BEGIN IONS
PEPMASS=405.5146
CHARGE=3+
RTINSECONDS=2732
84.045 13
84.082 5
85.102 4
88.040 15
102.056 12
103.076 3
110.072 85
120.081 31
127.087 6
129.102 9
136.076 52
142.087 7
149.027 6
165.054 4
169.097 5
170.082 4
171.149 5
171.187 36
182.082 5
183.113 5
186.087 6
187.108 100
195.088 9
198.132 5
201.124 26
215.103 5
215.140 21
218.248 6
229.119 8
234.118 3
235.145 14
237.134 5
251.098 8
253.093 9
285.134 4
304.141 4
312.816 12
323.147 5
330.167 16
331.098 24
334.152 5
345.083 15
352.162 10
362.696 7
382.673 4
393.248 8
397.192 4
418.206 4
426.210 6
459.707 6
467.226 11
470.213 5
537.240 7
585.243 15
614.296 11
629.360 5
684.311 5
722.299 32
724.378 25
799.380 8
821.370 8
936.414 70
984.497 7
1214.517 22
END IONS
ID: DVHGQFHDLM(+15.99) (0.98)
Mods: oxidation on M10
Elemental formula: C52H75N15O17S
Monoisotopic mass: 1213.5186 Da
Precursor mass error: +2.8 ppm
Matched intensity: 41%
Bond coverage: 5 of 9
Measured neutral mass: 1213.522 Da
Order not fixed by the main ion series: D1-V2, G4-Q5, D8-M10
Explained peaks:
- a2, 187.108
- H immonium, 110.072
- F immonium, 120.081
- y2-CH4SO, 215.140
- y3-CH4SO, 330.167
- a1, 88.040
- Q-NH3 immonium, 84.045
- y1-CH4SO, 102.056
- y5-CH4SO, 614.296
- y4-CH4SO, 467.226
- b3, 352.162
- b7, 821.370
- b5, 537.240
- b6, 684.311
- b3-H2O, 334.152
- int. HGQF, 470.213
- b2, 215.103
- int. HGQ, 323.147

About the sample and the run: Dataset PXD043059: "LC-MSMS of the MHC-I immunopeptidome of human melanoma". The sample was obtained from Homo sapiens. The study maps the MHC class I immunopeptidome of human melanoma to identify tumor antigens for immunotherapy. HLA class I-bound peptides were immunopurified and sequenced by LC-MS/MS, and the peptides were identified against sample-specific databases built from RNA-sequencing. The deposited runs come from several melanoma samples (cell lines or tumor tissues), each injected once or twice, with no treatment groups. Conditions of this sample: extract: MHC class I immunoprecipitated peptides. The experiment did not involve protease digestion of the sample. Which instrument? orbitrap.